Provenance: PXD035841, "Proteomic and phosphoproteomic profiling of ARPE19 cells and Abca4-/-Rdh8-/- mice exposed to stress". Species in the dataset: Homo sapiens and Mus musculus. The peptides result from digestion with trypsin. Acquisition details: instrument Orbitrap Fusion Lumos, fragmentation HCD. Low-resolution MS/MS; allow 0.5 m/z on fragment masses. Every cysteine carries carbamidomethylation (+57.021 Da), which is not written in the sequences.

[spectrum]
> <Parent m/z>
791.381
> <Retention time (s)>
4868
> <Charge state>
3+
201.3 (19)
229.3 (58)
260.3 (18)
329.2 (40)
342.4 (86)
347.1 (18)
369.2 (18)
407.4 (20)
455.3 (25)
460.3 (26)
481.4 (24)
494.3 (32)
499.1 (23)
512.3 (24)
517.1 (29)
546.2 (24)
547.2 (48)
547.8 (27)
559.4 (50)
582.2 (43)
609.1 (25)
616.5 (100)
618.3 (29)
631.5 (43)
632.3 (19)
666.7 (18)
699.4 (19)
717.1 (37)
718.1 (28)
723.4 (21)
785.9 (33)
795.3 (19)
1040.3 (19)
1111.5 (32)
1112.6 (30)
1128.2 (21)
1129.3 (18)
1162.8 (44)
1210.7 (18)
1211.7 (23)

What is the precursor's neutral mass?
First m/z − 1.00728, then × 3: 2371.121 Da.

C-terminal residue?
Lysine, symbol K.

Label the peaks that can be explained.
260.3 y2, 347.1 b3, 407.4 y3, 460.3 b4, 494.3 y4, 499.1 b5-H2O, 517.1 b5, 546.2 b11 2+, 582.2 b12 2+, 609.1 y5, 616.5 b6, 631.5 b13 2+, 666.7 b14 2+, 699.4 b7-H2O, 717.1 b15 2+ or b7, 795.3 y6, 1040.3 y9, 1111.5 y10, 1128.2 y22-H2O 2+, 1210.7 y11

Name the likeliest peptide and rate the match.
VSCLGVTADGMAVATGSWDSFLK (confidence 99%)